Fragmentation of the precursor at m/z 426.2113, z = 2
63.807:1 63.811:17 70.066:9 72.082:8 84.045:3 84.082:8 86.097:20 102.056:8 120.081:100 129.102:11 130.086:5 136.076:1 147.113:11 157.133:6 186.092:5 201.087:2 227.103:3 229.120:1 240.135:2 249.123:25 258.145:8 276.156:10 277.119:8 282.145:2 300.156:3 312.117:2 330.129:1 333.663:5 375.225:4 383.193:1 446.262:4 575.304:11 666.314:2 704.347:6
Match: FEEAVEK
Conf.: 0.99
Formula: C38H58N8O14 | Monoisotopic mass: 850.4072 Da | Precursor mass error: +0.9 ppm | Cleavages seen: 6 of 6 | Taxon: Mus musculus
Ions assigned: Imm-F (120.081), a2 (249.123), y1 (147.113), y5 (575.304), y1-H2O (129.102), y2 (276.156), Imm-V (72.082), b2 (277.119), Imm-E (102.056), Imm-K-NH3 (84.082), y2-H2O (258.145), y6 (704.347), y1-NH3 (130.086), y4 (446.262), y3 (375.225), int EAV (300.156), Imm-E-H2O (84.045), int EA (201.087), int EAV-H2O (282.145), int EEA-H2O (312.117), int EEA (330.129), int VE (229.120)

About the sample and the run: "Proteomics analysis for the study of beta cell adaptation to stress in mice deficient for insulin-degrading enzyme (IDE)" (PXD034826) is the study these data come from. Source species: Mus musculus. The sample: strain: NOD; material: pancreatic islets. The sample was digested using trypsin. Instrument: timsTOF. These are deconvoluted peaks, so an ion of higher charge, the precursor included, can appear at its 1+ m/z.